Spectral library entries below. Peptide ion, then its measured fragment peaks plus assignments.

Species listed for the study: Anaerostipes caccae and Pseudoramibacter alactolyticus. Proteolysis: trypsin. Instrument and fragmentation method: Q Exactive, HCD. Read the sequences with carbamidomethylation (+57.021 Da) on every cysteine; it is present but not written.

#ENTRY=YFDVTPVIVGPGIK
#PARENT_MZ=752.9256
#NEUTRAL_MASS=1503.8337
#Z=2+
   Product m/z     norm. int.            ion
       104.053             10
       110.072             14
       120.081             74          imm F
       129.102             57          y1-18
       130.087             10          y1-17
       136.076            100          imm Y
       136.085              9
       143.118             15      int GI-28
       147.113             13             y1
       169.134              9      int PV-28
       171.113             13         int GI
       173.128              9      int VT-28
       175.119             10
       177.102             10
       185.128              9
       187.108             12
       197.129             13         int PV
       200.139              9
       201.123             14         int VT
       205.097             11
       213.124             40
       215.139             17
       233.094             11
       261.091             13
       283.144             40             a2
       310.212              9        int PVI
       311.139             13             b2
       414.271             11             y4
       426.166             43             b3
       471.295             26             y5
       570.359             14             y6
       683.436             11
       712.418             22
       713.409             14
       776.414             33
       879.567             62             y9
       880.558             18
       980.625             25
       981.614              9
      1194.681             15
Reliability: almost certain